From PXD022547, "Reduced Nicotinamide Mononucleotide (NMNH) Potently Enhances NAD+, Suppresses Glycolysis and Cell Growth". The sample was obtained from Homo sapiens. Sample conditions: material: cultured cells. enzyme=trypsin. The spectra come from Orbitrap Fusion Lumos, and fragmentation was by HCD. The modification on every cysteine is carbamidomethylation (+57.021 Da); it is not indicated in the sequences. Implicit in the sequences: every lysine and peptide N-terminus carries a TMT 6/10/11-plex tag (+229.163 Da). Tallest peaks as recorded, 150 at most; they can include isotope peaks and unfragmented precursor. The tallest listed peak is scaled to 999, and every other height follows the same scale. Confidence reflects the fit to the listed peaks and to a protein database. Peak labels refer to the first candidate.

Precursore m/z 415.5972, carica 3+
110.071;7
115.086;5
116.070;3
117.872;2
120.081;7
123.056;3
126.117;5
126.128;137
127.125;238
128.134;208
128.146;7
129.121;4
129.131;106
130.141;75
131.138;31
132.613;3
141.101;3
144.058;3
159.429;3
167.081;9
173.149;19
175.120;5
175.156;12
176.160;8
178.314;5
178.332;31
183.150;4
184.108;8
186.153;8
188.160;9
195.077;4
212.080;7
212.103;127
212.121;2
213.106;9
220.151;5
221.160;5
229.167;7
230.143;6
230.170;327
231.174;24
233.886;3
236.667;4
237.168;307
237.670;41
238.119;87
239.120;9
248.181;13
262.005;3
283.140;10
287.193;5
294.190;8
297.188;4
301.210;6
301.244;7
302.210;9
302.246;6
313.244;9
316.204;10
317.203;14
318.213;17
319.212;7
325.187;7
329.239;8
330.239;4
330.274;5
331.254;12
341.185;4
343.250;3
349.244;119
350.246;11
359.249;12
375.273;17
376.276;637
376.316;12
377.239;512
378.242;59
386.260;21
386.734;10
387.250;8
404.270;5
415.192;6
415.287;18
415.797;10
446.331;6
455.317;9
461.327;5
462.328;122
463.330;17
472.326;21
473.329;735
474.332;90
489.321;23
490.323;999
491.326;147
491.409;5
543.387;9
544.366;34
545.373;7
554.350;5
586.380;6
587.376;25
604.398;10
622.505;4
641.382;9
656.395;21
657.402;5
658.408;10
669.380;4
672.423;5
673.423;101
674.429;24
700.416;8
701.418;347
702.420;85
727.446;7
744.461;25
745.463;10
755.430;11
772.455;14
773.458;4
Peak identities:
490.32 → b2+
473.33 → y2+
376.28 → y1+
377.24 → b1+
701.42 → b4+
230.17 → intact tag
237.17 → y2++
127.13 → tag reporter
128.13 → tag reporter
491.33 → b2+ 13C
126.13 → tag reporter
212.10 → int. PN
462.33 → a2+
349.24 → a1+
129.13 → tag reporter
673.42 → a4+
474.33 → y2+ 13C
702.42 → b4+ 13C
130.14 → tag reporter
378.24 → b1+ 13C
237.67 → y2++ 13C
544.37 → y3+
131.14 → tag reporter
744.46 → a5+
587.38 → b3+
674.43 → a4+ 13C
231.17 → intact tag 13C
463.33 → a2+ 13C
772.46 → b5+
359.25 → y1-NH3+
755.43 → b5-NH3+
350.25 → a1+ 13C
283.14 → int. PNA
658.41 → y4+
745.46 → a5+ 13C
455.32 → y2-H2O+
641.38 → y4-NH3+
213.11 → int. PN 13C
184.11 → int. PN-CO
120.08 → imm F
545.37 → y3+ 13C
325.19 → int. LPN
126.12 → tag reporter
773.46 → b5+ 13C
Sequence: FLPNAPK (99%)
Mods: only the fixed ones | Monoisotopic mass: 1243.7694 Da | Mass error: +0.3 ppm | Protein: ATP-dependent RNA helicase DDX1 (DDX1, Q92499) | Protein positions: 282-288 | Protein's organism: Homo sapiens | Stretches of unproven order: none